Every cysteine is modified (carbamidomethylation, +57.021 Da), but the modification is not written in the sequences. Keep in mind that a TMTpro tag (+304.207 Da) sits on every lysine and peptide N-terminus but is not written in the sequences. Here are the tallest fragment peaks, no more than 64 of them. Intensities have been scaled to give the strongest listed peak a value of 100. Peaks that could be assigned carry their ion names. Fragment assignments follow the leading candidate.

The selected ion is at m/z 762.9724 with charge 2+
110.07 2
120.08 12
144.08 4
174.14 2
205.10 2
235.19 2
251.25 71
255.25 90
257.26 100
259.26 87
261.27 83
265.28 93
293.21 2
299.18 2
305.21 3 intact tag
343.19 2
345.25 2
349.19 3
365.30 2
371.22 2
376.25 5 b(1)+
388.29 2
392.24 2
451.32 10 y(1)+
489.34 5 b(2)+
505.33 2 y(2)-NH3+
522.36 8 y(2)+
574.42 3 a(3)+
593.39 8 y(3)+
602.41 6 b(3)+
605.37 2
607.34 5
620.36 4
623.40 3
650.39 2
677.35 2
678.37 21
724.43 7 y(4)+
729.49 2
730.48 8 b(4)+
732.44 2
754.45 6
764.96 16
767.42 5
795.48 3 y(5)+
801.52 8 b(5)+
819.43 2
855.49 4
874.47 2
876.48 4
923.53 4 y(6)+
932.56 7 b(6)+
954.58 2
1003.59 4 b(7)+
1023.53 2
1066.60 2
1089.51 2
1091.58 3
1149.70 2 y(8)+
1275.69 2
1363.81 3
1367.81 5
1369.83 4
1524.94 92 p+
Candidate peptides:
1. ALLQAMAAK (90%)
PTMs: only the fixed ones; Molecular formula: C56[13C]14H123N13[15N]4O17S; Theoretical neutral mass: 1523.9355 Da; Precursor error: -3.4 ppm; Matched intensity: 22%; Cleavages seen: 8 of 8; Protein: HEAT repeat-containing protein 3 (Heatr3, A0A8C2N3W2); Residues: 521-529; Protein's organism: Cricetulus griseus

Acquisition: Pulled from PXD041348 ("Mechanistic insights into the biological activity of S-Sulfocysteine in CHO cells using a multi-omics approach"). Biological source: Cricetulus griseus. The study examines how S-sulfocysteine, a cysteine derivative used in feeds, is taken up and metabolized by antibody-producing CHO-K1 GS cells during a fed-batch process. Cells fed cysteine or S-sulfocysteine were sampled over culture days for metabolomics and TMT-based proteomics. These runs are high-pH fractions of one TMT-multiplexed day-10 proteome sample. Sample conditions: run type: fraction series; strain: CHO-K1 GS; material: cells; extract: tryptic peptides, high pH reversed-phase fraction; fraction: fraction 4. Proteins were digested with trypsin. Note that the instrument was timsTOF Pro.